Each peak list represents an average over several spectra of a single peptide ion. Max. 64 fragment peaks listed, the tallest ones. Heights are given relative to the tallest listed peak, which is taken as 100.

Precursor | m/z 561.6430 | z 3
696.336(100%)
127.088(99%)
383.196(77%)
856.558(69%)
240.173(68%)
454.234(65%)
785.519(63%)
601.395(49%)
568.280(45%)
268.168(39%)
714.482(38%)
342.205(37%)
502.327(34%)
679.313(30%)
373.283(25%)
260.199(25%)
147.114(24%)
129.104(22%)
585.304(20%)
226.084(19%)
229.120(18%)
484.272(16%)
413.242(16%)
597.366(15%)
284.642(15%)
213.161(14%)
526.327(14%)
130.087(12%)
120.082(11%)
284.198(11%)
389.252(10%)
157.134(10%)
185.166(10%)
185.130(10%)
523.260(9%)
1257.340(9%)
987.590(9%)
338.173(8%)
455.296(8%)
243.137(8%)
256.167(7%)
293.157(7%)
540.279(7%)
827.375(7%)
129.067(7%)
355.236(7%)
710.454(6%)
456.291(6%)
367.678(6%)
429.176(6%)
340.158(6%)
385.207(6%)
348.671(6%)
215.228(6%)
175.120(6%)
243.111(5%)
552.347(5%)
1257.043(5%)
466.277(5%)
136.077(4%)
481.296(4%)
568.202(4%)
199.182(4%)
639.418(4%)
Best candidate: [Carbamidomethyl]-PLDANQMAALVELLK
Estimated probability: 99%
Alternatives: none found
Formula: C74H127N19O23S | Intensity explained: 81% | Protein's organism: Escherichia coli | Order not fixed by the main ion series: P1-L2
Peak assignments: 127.088: a1, 129.104: y1-H2O, 130.087: y1-NH3, 147.114: y1, 157.134: int. AL-CO, 185.130: int. AL, 185.166: int. LV-CO, 213.161: int. LV, 229.120: int. LD, 240.173: a2, 243.111: int. NQ, 243.137: int. EL, 256.167: int. AAL, 260.199: y2, 268.168: b2, 284.198: int. ALV, 342.205: int. LVE, 355.236: int. AALV, 373.283: y3, 383.196: b3, 413.242: int. ALVE, 429.176: int. DANQ, 454.234: b4, 455.296: int. LVEL, 502.327: y4, 540.279: a5, 568.280: b5, 601.395: y5, 679.313: b6-NH3, 696.336: b6, 714.482: y6, 785.519: y7, 827.375: b7, 856.558: y8, 987.590: y9

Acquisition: The sample under study is from Escherichia coli. Which fragmentation method? HCD.